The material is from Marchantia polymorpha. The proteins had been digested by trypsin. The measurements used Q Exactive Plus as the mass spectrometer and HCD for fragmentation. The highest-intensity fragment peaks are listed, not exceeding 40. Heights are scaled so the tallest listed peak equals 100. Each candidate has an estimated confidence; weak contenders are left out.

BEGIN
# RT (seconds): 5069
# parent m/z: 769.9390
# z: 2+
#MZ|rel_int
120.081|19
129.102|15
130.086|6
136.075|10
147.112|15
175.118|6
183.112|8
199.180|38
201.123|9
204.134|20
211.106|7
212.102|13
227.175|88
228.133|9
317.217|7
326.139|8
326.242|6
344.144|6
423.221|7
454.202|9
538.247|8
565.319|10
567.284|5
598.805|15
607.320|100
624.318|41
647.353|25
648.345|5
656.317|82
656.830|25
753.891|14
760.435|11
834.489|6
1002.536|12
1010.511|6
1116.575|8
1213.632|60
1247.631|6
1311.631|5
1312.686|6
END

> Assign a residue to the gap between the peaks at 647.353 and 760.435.
The gap comes to 113.082. The residue that fits is leucine or isoleucine (L/I), residue mass 113.084.

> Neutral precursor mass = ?
The m/z less the proton mass (1.00728), all multiplied by 2, is 1537.863 Da.

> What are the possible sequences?
* LLVPNNQIGC(cam)LLGK 99%

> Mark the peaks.
y1-H2O 129.102
y1-NH3 130.086
y1 147.112
a2 199.180
y2 204.134
internal-PN 212.102
b2 227.175
y3 317.217
b3 326.242
internal-PNNQ 454.202
internal-PNNQI 567.284
y11-NH3 2+ 598.805
y11 2+ 607.320
y6 647.353
y12-NH3 2+ 648.345
y7 760.435
y9 1002.536
y10 1116.575
y11 1213.632

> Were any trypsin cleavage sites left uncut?
It has none.

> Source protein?
K Homology domain-containing protein (AXG93_3810s1160, A0A176VDJ8), residues 202 to 215 (not unique: other genes encoding it, 1).

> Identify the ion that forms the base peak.
The m/z 607.320 peak is y11 2+, meaning the last 11 residues (PNNQIGCLLGK), charge 2+.

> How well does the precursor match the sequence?
A theoretical m/z of 769.9398 puts the error at -1.0 ppm.